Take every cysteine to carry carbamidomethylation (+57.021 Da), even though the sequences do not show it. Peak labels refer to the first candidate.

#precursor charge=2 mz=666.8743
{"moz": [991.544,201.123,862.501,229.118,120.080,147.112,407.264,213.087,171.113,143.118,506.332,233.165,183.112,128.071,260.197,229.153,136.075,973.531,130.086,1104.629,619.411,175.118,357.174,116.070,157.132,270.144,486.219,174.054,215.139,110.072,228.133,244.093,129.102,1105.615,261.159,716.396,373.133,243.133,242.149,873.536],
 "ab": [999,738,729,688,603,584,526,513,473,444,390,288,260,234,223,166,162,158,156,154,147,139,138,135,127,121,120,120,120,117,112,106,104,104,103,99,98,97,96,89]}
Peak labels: 991.544: y8, 201.123: a2, 862.501: y7, 229.118: b2, 120.080: imm F, 147.112: y1, 407.264: y3, 506.332: y4, 233.165: internal FL-CO, 260.197: y2, 973.531: y8-H2O, 130.086: y1-NH3, 1104.629: y9, 619.411: y5, 357.174: internal DQL, 486.219: internal IEDQ, 215.139: internal IE-CO, 244.093: internal DQ, 129.102: y1-H2O, 261.159: internal FL, 373.133: internal EDQ, 243.133: internal IE, 242.149: internal QL
Ranked matches:
  LDIEDQLVFLK (0.99)
Monoisotopic mass: 1331.7337 Da
Error: +0.3 ppm
Intensity explained: 68%
Precursor neutral mass: 1331.734 Da

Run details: The biological material was derived from Homo sapiens. Experimental condition: strain: peripheral blood mononuclear cells; material: whole cell lysate; extract: affinity pull-down on immobilised UNC0965 (biotinylated UNC0638). The proteins underwent trypsin digestion. Note that the instrument was Q Exactive. Fragments with a clear isotope pattern were recalculated as singly charged ions.